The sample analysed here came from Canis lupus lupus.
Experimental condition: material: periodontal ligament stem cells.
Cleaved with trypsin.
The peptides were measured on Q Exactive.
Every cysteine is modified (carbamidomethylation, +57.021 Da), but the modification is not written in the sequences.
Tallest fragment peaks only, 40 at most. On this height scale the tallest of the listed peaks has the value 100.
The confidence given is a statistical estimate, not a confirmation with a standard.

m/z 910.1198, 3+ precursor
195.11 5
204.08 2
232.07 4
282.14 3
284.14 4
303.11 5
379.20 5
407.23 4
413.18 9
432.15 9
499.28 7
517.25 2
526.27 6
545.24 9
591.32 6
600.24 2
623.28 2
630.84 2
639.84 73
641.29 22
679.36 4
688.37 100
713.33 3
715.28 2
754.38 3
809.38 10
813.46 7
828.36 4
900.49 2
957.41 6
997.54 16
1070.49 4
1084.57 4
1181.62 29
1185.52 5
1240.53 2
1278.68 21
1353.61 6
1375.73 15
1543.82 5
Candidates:
#1 CAAELPWELDPAPPPSPSPASGAAALR - 99%
Calculated monoisotopic mass: 2727.3327 Da | Precursor mass error: +1.8 ppm | Matched intensity: 94% | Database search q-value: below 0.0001 | Order not shown by the fragments: C1-A2, P6-W7, P11-A12, P19-R27
Identified fragments:
688.37 → y15++
639.84 → y14++
1181.62 → y13
641.29 → PWELD internal
1278.68 → y14
997.54 → y11
1375.73 → y15
413.18 → PWE internal
432.15 → b4
545.24 → b5
813.46 → y9
499.28 → y11++
591.32 → y13++
526.27 → ELPW internal
957.41 → b8
1353.61 → b12
379.20 → PPPS internal
303.11 → b3
1185.52 → b10
1543.82 → y17
195.11 → PP internal
1084.57 → y12
407.23 → y9++
828.36 → b7
284.14 → PW internal
679.36 → y15-H2O++
1070.49 → b9
232.07 → b2
282.14 → PPS internal
517.25 → a5
900.49 → y10
204.08 → a2
630.84 → y14-H2O++